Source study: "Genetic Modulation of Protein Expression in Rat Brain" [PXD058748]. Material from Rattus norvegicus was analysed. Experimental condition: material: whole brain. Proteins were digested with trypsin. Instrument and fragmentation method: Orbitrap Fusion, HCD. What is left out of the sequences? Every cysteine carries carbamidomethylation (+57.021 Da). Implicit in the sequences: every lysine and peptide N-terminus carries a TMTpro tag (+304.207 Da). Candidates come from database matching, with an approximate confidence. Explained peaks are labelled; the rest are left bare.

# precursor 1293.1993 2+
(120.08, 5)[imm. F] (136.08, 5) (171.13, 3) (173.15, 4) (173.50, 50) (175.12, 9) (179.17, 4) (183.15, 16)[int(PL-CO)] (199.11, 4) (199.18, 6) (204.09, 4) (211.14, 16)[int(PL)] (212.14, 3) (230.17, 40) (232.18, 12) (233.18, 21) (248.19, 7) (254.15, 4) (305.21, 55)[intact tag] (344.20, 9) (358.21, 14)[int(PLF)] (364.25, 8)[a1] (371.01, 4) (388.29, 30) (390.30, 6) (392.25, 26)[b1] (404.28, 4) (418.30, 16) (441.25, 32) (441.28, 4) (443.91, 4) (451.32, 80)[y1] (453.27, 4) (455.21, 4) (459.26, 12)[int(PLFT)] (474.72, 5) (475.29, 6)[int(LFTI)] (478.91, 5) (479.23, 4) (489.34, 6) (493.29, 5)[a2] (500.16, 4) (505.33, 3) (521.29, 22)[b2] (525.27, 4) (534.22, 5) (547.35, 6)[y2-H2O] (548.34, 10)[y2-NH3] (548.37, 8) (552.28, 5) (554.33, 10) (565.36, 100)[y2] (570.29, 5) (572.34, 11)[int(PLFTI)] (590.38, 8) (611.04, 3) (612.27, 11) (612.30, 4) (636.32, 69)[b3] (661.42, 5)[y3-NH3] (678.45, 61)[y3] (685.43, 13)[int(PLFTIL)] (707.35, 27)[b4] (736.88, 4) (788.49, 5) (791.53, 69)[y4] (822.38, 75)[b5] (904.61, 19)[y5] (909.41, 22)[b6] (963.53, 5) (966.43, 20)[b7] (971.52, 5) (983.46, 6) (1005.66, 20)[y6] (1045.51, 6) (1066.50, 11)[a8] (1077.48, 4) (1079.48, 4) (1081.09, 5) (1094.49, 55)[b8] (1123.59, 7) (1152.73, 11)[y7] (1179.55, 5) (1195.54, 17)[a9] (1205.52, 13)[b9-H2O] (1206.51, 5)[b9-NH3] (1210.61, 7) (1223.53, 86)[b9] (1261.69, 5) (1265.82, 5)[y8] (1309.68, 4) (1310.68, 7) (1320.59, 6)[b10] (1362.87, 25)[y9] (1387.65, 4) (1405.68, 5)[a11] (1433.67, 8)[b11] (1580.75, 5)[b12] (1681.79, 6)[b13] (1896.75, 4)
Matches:
- SEDADSGQEPLFTILINK [confident, 99%]
Modified residues: only the fixed ones
Elemental formula: C102[13C]14H187N23[15N]4O38
Calculated mass: 2584.3881 Da
Precursor mass error: -1.6 ppm
Bond coverage: 17 of 17
Protein: Rhotekin (Rtkn, Q6V7V2)
Protein positions: 332-349
Organism: Rattus norvegicus
Precursor neutral mass: 2584.384 Da